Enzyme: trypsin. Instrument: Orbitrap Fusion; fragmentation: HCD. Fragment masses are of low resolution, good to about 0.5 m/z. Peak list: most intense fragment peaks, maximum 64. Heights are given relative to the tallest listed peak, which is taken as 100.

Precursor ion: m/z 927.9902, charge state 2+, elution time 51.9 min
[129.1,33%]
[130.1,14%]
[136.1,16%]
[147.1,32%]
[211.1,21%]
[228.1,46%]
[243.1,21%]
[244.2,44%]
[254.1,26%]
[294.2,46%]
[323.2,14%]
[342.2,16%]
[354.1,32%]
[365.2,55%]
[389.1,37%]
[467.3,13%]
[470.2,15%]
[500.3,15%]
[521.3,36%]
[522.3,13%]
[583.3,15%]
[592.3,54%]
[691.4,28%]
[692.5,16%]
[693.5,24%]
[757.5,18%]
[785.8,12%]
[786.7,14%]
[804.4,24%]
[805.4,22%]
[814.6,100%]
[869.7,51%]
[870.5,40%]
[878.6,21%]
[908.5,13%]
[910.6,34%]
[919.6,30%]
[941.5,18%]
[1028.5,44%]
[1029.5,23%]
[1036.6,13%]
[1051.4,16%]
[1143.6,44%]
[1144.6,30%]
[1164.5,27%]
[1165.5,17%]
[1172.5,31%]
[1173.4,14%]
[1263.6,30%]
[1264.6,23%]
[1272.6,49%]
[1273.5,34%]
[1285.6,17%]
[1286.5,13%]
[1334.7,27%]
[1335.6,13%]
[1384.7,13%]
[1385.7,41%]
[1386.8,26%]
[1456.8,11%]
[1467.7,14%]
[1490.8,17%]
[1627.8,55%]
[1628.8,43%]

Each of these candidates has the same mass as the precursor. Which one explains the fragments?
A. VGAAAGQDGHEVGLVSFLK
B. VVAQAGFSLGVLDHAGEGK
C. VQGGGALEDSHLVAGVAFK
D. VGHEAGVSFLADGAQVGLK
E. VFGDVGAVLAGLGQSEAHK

C

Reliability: 0.99
Peak annotations:
m/z 814.6: y17(2+)
m/z 365.2: y3
m/z 1627.8: y17
m/z 592.3: y6
m/z 1272.6: y12
m/z 228.1: b2
m/z 294.2: y2
m/z 1028.5: y10
m/z 1143.6: y11
m/z 1628.8: y17 13C
m/z 1385.7: y13
m/z 521.3: y5
m/z 1273.5: y12 13C
m/z 129.1: y1-18
m/z 147.1: y1
m/z 1263.6: b13
m/z 1144.6: y11 13C
m/z 691.4: y7
m/z 1334.7: b14
m/z 1164.5: b12
m/z 1386.8: y13 13C
m/z 693.5: y13(2+)
m/z 804.4: y8
m/z 1029.5: y10 13C
m/z 1264.6: b13 13C
m/z 878.6: y18(2+)
m/z 211.1: b2-17
m/z 941.5: y9
m/z 757.5: y15(2+)
m/z 1165.5: b12 13C
m/z 1490.8: b16
m/z 692.5: y7 13C
m/z 342.2: b4
m/z 1051.4: b11
m/z 583.3: b7
m/z 470.2: b6
m/z 522.3: y5 13C
m/z 1335.6: b14 13C
m/z 1456.8: y14